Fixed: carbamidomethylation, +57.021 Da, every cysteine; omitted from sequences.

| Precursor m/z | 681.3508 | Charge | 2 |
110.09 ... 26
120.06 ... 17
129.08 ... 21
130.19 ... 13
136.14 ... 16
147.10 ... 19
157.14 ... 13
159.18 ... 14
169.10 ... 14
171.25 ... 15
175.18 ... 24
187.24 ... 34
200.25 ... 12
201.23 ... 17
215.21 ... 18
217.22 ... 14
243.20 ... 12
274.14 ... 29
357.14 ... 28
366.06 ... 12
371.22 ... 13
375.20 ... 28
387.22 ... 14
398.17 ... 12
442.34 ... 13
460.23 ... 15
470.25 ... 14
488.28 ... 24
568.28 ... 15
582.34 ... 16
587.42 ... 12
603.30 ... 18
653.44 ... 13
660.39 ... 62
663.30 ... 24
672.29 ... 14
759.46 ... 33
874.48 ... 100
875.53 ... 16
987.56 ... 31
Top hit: TGDTIDVGDVTLR, confident
Mods: none; Molecular formula: C56H96N16O23; Precursor mass error: +2.7 ppm; Explained intensity: 56%; Cleavages seen: 7 of 12; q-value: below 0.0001; Order not shown by the fragments: T1-G2, G8-L12
Peaks accounted for:
m/z 175.18: y1
m/z 660.39: y6
m/z 759.46: y7
m/z 874.48: y8
m/z 987.56: y9
m/z 159.18: b2
m/z 274.14: b3
m/z 375.20: b4
m/z 157.14: y1-H2O
m/z 357.14: b4-H2O
m/z 470.25: b5-H2O
m/z 460.23: a5
m/z 371.22: y3-H2O or y7-H2O++
m/z 488.28: b5 or y4
m/z 603.30: b6 or y5
m/z 672.29: parent-H2O++
m/z 875.53: y8 isotope

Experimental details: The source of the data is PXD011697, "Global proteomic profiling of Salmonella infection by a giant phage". The origin of the sample is Salmonella phage SPN3US. Digestion was done with trypsin. MS/MS acquired on Orbitrap Fusion Lumos. The fragment scans are low resolution (about ±0.5 m/z).